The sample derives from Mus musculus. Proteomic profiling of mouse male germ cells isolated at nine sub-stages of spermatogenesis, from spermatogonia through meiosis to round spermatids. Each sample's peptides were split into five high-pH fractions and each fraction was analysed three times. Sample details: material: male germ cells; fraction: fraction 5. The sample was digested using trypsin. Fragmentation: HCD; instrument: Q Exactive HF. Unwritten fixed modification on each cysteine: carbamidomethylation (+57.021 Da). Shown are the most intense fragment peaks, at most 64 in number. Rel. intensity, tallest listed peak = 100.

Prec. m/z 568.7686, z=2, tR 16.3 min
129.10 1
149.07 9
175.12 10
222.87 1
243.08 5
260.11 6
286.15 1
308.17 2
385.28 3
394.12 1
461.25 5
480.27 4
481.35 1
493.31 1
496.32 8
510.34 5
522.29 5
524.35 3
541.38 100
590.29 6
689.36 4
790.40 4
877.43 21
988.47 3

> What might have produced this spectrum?
MQSTVESAQR
Probability: 99%

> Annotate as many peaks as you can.
y8 = 877.43; y1 = 175.12; y5 = 590.29; b2 = 260.11; y4 = 461.25; b2-NH3 = 243.08; y6 = 689.36; y7 = 790.40; y9-NH3 = 988.47; y2-NH3 = 286.15

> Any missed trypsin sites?
No missed sites.

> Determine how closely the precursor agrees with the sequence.
Expected m/z 568.7719; deviation -5.7 ppm.

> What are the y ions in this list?
y1, y4, y5, y6, y7 and y8.

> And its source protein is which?
C-1-tetrahydrofolate synthase, cytoplasmic (Mthfd1, Q922D8), residues 284 to 293.